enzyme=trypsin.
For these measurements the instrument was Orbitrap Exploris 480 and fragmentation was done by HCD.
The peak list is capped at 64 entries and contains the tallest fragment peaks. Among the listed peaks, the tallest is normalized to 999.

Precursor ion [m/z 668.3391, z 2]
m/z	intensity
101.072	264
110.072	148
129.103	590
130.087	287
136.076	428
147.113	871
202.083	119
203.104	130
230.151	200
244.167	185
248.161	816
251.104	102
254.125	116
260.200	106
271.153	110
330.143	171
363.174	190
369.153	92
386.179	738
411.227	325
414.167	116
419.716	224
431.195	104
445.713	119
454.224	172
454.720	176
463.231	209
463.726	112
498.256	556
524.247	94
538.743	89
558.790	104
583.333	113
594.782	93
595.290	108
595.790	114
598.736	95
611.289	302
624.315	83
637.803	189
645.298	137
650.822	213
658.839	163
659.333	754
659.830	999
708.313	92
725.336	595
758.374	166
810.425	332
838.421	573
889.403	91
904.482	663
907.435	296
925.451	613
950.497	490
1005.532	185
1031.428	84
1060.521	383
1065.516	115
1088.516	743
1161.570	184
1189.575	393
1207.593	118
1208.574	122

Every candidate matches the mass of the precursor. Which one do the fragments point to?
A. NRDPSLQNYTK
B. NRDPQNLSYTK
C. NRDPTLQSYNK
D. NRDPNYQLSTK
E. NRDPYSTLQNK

NRDPQNLSYTK, choice B. Counting the matched b and y ions gives 12 for A, 18 for B, 7 for C, 9 for D and 7 for E.

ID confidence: 99%
Assignments: 659.83 [precursor-NH3++] | 147.11 [y1] | 248.16 [y2] | 659.33 [precursor-H2O++] | 1088.52 [b9] | 386.18 [b3] | 925.45 [b8] | 725.34 [b6] | 129.10 [y1-H2O] | 838.42 [b7] | 498.26 [y4] | 950.50 [y8] | 136.08 [imm. Y] | 1189.58 [b10] | 1060.52 [a9] | 810.43 [a7] | 411.23 [y3] | 611.29 [b5] | 907.44 [b8-H2O] | 130.09 [y1-NH3] | 101.07 [imm. Q] | 419.72 [b7++] | 463.23 [b8++] | 230.15 [y2-H2O] | 363.17 [b6++] | 1161.57 [a10] | 454.72 [b8-NH3++] | 454.22 [b8-H2O++] | 254.13 [b2-NH3] | 1065.52 [y9] | 595.79 [b10++ iso1] | 271.15 [b2] | 595.29 [b10++] | 251.10 [internal SY] | 369.15 [b3-NH3] | 708.31 [b6-NH3]